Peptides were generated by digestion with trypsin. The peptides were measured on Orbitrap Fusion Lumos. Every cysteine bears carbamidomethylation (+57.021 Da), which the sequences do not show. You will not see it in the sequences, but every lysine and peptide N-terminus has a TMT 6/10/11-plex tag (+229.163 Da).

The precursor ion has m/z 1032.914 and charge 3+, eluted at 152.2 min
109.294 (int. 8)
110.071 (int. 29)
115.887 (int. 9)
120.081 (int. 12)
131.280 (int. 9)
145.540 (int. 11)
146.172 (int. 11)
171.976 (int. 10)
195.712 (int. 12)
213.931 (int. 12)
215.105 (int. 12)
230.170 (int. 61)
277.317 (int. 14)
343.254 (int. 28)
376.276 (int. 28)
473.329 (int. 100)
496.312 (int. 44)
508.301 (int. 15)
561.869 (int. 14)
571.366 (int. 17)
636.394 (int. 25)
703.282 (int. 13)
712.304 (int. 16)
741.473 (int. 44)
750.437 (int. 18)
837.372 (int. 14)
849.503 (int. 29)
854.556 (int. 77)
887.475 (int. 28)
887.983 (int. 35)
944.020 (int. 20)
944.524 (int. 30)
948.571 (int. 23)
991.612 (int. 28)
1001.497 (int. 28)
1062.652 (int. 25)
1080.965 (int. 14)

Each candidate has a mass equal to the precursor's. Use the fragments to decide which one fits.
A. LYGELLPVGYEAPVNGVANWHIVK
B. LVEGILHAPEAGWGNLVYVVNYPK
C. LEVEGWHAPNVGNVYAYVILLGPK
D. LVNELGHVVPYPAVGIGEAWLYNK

Answer: B (LVEGILHAPEAGWGNLVYVVNYPK).

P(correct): 99%
Fragment assignments: 376.276 = y1, 473.329 = y2, 636.394 = y3, 750.437 = y4, 849.503 = y5, 948.571 = y6, 343.254 = b1, 571.366 = b3, 741.473 = b5, 854.556 = b6, 991.612 = b7, 496.312 = b7^2, 1062.652 = b8, 887.475 = b15^2, 944.020 = b16^2, 110.071 = H immonium, 230.170 = intact tag, 887.983 = b15^2 iso1, 944.524 = b16^2 iso1